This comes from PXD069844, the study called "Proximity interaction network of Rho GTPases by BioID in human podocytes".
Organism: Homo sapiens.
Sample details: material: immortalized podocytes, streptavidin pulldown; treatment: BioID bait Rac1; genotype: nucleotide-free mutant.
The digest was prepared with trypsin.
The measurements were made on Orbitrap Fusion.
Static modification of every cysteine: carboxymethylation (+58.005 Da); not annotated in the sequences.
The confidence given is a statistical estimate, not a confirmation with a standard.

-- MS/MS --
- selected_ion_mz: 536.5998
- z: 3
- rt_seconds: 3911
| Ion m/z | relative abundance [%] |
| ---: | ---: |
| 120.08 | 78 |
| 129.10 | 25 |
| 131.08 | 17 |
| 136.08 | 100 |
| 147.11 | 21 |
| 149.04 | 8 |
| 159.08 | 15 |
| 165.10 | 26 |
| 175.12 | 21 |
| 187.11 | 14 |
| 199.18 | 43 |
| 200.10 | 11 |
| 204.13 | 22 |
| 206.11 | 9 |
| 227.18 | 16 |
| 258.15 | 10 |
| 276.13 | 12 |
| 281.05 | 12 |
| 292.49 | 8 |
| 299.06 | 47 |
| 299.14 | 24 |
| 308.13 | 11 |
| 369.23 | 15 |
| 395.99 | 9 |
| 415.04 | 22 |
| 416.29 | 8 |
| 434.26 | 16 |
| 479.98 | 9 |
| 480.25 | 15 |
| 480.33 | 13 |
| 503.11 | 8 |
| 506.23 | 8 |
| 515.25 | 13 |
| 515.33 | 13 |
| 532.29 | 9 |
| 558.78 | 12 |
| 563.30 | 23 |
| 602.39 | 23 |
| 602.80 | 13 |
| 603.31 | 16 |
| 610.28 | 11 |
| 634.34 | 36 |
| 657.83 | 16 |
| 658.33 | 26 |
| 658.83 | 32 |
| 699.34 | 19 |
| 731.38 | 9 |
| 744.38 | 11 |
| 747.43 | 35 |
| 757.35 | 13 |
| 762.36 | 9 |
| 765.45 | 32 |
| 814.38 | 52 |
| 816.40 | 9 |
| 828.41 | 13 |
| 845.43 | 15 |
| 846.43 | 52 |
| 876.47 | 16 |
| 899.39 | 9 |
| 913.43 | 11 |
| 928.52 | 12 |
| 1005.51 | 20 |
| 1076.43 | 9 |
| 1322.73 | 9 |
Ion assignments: 175.12: y1 | 434.26: y3 | 563.30: y4 | 634.34: y5 | 747.43: y6 | 876.47: y7 | 1005.51: y8 | 602.80: y10^2+ | 276.13: b2 | 558.78: y9-17^2+ | 657.83: y11-18^2+ | 120.08: imm. F
Best hit: FQQAQEELAEMKR [99%]
Molecular formula: C68H110N20O23S | Monoisotopic mass: 1606.7773 Da | Precursor mass error: +0.1 ppm | Share of listed intensity explained: 24% | Cleavages seen: 9 of 12 | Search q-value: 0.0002 | From protein: Ankycorbin (RAI14, Q9P0K7) | Position in protein: 856-868 | Species: Homo sapiens | Measured neutral mass: 1606.778 Da
Looks chimeric with: SAVGFDYQGK, charge 2, m/z 536.26; its peaks: 147.11: y1 | 159.08: b2 | 204.13: y2 | 258.15: b3 | 610.28: y5 | 757.35: y6 | 814.38: y7